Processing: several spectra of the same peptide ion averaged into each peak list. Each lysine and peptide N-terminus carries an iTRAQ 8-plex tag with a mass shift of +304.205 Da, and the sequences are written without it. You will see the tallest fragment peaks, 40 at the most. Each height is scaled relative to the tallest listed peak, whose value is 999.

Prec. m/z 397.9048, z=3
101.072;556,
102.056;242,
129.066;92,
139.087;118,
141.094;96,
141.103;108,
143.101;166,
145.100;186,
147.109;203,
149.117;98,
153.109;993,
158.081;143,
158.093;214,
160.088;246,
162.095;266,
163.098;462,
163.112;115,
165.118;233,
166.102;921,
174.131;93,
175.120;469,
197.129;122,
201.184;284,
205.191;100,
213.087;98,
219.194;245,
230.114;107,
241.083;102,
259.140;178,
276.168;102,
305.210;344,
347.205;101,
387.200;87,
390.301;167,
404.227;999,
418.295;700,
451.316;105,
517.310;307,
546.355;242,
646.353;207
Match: LQELGATR
Reliability: 99%
Chemical formula: C44[13C]7H90N15[15N]O16
Calculated mass: 1190.6926 Da
Matched intensity: 47%
From protein: Large ribosomal subunit protein uL18 (rplR, P0C018)
Position in protein: 18-25
Order not shown by the fragments: none
Annotated peaks: immonium Q 101.07, immonium E 102.06, y1-NH3 158.09, y1 175.12, internal GAT 230.11, y2-NH3 259.14, y2 276.17, intact tag 305.21, y3 347.21, y4-NH3 387.20, a1 390.30, y4 404.23, b1 418.30, y5 517.31, b2 546.36, y6 646.35

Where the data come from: Source organism: Escherichia coli. Fragmentation by HCD.